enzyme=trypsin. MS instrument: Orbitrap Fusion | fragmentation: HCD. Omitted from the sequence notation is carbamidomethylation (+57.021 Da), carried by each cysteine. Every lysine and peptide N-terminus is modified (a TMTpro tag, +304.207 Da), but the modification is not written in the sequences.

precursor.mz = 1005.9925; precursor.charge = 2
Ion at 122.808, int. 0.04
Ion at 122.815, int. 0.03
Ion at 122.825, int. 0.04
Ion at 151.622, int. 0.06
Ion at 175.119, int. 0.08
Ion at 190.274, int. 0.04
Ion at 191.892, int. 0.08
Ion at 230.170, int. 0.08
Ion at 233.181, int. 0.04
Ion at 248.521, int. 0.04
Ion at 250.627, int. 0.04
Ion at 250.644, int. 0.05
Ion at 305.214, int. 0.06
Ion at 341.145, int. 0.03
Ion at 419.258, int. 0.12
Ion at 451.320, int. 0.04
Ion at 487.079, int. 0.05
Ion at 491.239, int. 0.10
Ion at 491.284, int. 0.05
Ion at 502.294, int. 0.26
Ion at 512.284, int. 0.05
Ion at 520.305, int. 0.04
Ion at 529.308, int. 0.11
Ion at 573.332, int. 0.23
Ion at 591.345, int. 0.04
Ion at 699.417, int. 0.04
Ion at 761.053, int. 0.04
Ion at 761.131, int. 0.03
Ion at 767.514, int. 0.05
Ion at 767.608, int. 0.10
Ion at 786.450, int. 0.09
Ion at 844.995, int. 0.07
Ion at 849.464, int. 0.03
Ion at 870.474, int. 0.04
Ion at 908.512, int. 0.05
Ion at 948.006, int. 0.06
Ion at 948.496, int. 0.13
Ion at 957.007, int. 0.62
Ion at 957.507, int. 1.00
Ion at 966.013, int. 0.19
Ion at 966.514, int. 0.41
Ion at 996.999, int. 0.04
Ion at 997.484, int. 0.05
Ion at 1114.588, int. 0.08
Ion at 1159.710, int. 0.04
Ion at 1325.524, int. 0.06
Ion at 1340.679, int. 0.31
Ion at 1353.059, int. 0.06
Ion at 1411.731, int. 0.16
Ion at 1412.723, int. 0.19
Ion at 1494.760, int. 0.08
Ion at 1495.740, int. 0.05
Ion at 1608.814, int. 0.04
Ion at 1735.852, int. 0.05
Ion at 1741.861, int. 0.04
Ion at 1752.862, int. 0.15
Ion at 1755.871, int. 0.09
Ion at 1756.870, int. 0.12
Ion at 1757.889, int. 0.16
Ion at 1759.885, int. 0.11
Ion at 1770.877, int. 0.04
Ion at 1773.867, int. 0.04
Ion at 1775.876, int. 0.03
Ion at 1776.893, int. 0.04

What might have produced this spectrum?
NT(ph)APEAQESGLPSGLR
Posterior probability: 0.99
Could also be: -

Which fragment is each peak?
175.119 [y1], 529.308 [y5], 699.417 [y7], 786.450 [y8], 1114.588 [y11], 1340.679 [y13], 1411.731 [y14], 419.258 [b1], 512.284 [y5-17], 1494.760 [y15-98], 502.294 [b2-98], 573.332 [b3-98], 870.474 [b6-98], 957.007 [prec-98^2], 996.999 [prec-18^2], 997.484 [prec-17^2], 305.214 [cleaved tag], 957.507 [prec-98^2 isotope], 1412.723 [y14 isotope]

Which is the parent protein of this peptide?
Ankyrin repeat domain 34A (Ankrd34a, B2RW11), residues 314 to 329.

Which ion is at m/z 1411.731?
That peak, m/z 1411.731, is y14: the last 14 residues (APEAQESGLPSGLR), charge 1+.

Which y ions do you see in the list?
y1, y5, y7, y8, y11, y13 and y14.

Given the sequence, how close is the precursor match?
Error -2.0 ppm vs. calculated m/z 1005.9945.